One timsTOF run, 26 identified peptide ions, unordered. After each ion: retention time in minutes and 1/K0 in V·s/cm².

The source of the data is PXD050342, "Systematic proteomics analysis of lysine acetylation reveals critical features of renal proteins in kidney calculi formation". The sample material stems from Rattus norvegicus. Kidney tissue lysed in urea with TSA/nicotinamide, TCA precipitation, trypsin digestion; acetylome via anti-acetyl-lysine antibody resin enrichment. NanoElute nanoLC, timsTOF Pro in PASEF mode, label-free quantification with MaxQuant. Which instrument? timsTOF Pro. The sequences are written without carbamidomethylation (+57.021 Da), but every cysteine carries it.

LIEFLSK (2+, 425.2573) RT 49.5 min; 1/K0 = 0.809
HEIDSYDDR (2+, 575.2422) RT 8.7 min; 1/K0 = 0.937
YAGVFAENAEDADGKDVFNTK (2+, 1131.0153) RT 47.0 min; 1/K0 = 1.307
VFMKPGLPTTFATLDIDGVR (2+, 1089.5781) RT 78.0 min; 1/K0 = 1.299
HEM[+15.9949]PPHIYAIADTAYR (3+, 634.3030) RT 35.4 min; 1/K0 = 0.925
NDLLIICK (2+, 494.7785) RT 42.4 min; 1/K0 = 0.844
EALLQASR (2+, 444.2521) RT 18.6 min; 1/K0 = 0.814
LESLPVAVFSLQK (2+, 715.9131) RT 78.1 min; 1/K0 = 1.030
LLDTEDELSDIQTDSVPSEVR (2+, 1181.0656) RT 62.8 min; 1/K0 = 1.276
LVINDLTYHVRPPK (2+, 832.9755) RT 44.4 min; 1/K0 = 1.119
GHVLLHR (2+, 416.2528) RT 7.7 min; 1/K0 = 0.779
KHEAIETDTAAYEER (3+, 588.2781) RT 13.0 min; 1/K0 = 0.876
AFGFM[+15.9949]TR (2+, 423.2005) RT 29.5 min; 1/K0 = 0.789
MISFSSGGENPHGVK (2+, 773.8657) RT 25.7 min; 1/K0 = 1.067
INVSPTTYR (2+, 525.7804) RT 23.6 min; 1/K0 = 0.878
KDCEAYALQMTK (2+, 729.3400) RT 25.2 min; 1/K0 = 1.002
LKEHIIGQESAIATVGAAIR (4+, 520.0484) RT 48.6 min; 1/K0 = 0.864
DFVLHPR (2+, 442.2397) RT 25.7 min; 1/K0 = 0.811
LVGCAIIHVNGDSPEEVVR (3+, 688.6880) RT 50.5 min; 1/K0 = 0.969
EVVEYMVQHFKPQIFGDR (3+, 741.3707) RT 72.4 min; 1/K0 = 0.957
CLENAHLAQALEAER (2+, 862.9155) RT 39.6 min; 1/K0 = 1.170
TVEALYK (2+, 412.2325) RT 19.1 min; 1/K0 = 0.766
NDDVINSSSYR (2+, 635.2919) RT 18.8 min; 1/K0 = 0.947
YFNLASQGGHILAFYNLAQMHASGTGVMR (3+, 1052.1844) RT 78.3 min; 1/K0 = 1.271
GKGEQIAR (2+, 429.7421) RT 6.4 min; 1/K0 = 0.804
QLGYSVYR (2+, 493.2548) RT 27.2 min; 1/K0 = 0.859